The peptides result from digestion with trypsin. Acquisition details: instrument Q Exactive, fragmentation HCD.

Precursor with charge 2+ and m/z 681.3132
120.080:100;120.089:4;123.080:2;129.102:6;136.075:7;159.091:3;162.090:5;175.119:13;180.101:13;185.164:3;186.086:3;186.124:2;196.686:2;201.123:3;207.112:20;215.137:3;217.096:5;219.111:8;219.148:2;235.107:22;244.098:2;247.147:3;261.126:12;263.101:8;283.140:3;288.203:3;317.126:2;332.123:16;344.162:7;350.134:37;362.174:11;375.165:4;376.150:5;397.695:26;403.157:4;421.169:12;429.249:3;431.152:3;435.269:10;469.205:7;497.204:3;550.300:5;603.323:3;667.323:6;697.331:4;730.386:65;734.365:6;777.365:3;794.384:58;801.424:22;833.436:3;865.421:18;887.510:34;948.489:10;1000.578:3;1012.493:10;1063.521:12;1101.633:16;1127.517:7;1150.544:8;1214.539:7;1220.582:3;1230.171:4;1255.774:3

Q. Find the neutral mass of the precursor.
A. Applying (m/z − 1.00728) × 2 yields 1360.612 Da.

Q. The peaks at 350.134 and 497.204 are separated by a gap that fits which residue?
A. Delta = 147.070; match: phenylalanine (F) (residue mass 147.068).

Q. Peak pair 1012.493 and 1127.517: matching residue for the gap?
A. Gap of 115.024 observed, consistent with residue mass 115.027 for aspartate (D).

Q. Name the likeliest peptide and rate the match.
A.
1. FSDFAPM[+15.9949]DFLR: confident, 99%

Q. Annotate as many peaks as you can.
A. imm F = 120.080 | y1 = 175.119 | a2 = 207.112 | b2-H2O = 217.096 | int. FA = 219.111 | b2 = 235.107 | int. DF = 263.101 | y2 = 288.203 | b3-H2O = 332.123 | b3 = 350.134 | y6²⁺ = 397.695 | int. SDFA = 421.169 | y3 = 435.269 | a4 = 469.205 | b4 = 497.204 | y4 = 550.300 | y5 = 697.331 | y6-CH4SO = 730.386 | y6-NH3 = 777.365 | y6 = 794.384 | y7-CH4SO = 801.424 | y7 = 865.421 | y8-CH4SO = 948.489 | y8 = 1012.493 | y9-CH4SO = 1063.521 | y9 = 1127.517 | y10-CH4SO = 1150.544 | y10 = 1214.539

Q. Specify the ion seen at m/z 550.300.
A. Identity of m/z 550.300: y4 - the last 4 residues (DFLR), charge 1+.

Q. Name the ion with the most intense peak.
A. What appears at m/z 120.080 is imm F, namely the immonium ion of phenylalanine.

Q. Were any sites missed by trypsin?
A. No.